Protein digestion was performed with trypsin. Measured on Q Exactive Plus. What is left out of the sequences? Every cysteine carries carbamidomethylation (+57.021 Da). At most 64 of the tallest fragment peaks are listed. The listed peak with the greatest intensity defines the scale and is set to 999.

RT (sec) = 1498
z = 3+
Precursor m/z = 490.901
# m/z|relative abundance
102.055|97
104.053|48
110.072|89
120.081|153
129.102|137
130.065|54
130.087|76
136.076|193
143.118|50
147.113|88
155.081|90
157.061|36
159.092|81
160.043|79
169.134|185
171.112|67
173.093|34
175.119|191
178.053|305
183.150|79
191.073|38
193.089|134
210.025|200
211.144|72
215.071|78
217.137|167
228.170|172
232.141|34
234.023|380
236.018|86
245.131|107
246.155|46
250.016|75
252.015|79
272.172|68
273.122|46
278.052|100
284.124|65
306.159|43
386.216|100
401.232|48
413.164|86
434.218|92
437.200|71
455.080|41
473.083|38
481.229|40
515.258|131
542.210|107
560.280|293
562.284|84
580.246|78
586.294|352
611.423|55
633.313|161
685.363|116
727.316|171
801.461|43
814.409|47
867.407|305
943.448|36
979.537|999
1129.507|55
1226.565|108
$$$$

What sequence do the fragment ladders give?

The 3+ precursor ion, m/z 490.901, has neutral mass 1469.681 Da.

y ladder, starting at 19.018 for water plus a proton, read from the C-terminus:
y1 175.119: +156.101 = R
y2 272.172: +97.053 = P
y3 386.216: +114.044 = N
y4 515.258: +129.042 = E
y5 586.294: +71.036 = A
y6 685.363: +99.069 = V
y7 814.409: +129.046 = E
y8 943.448: +129.039 = E
y10 1129.507: +186.059 = a gap consistent with A + D, or E + G
y11 1226.565: +97.058 = P
How far from the last y ion to MH+? 244.12 = a gap consistent with F + P, or L/I + M

Putting the steps together: (244.12 Da)P(186.059 Da)EEVAENPR. This is not a full sequence.

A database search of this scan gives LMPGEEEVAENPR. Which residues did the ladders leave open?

The gap of 244.12 is LM, calculated 244.125.
The gap of 186.059 is GE, calculated 186.064.
Total: 1469.682 Da calculated, 1469.681 Da from the precursor.

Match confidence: confident
Peak annotations: immonium E (102.06); immonium M (104.05); y1 (175.12); a2 (217.14); b2 (245.13); y2 (272.17); int PGE (284.12); y3 (386.22); int PGEE (413.16); y4 (515.26); int PGEEE (542.21); y5 (586.29); y6 (685.36); y7 (814.41); y8 (943.45); y10 (1129.51); y11 (1226.57)
Likely interfering peptide: HEQGAGFIAQGMAR, charge 3, m/z 491.57; its peaks: y2 (246.16); y4 (434.22); b6 (580.25); y6 (633.31); b7 (727.32)